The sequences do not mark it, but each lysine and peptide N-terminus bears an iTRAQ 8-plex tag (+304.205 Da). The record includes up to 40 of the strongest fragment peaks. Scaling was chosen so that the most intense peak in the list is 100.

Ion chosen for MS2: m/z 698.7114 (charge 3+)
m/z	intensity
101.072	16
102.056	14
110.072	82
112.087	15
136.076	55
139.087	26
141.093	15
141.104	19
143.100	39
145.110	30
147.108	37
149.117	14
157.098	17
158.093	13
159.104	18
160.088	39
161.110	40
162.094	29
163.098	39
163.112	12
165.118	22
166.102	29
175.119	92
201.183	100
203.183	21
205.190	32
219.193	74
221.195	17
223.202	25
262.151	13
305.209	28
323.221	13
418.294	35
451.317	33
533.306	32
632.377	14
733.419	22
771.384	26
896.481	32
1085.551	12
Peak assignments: 175.12 = y_1 +R, 533.31 = y_5, 632.38 = y_6 +V, 733.42 = y_7 +T, 896.48 = y_8 +Y, 418.29 = b_1 +I, 1085.55 = b_8, 158.09 = y_1-NH3, 102.06 = imm E, 110.07 = imm H, 112.09 = imm R-NH3, 136.08 = imm Y
Best match: IHEDATGGIYTVGVTTR
Certainty: 0.90
Other candidates: nothing close
Modified residues: only the fixed ones; Calculated mass: 2093.1060 Da; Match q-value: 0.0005; Neutral mass: 2093.112 Da; Order taken from the database: H2-G8, G13-T16

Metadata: In terms of species, the sample is from Acanthochromis polyacanthus. Conditions of this sample: material: whole brain; time: juvenile, 5 weeks old; extract: protein, tryptic peptides, SCX fractionated; mixed channels: control and elevated CO2 (short-term, long-term, inter-generational) for sensitive and tolerant parental phenotypes. Proteins were digested with trypsin. MS used: Q Exactive HF.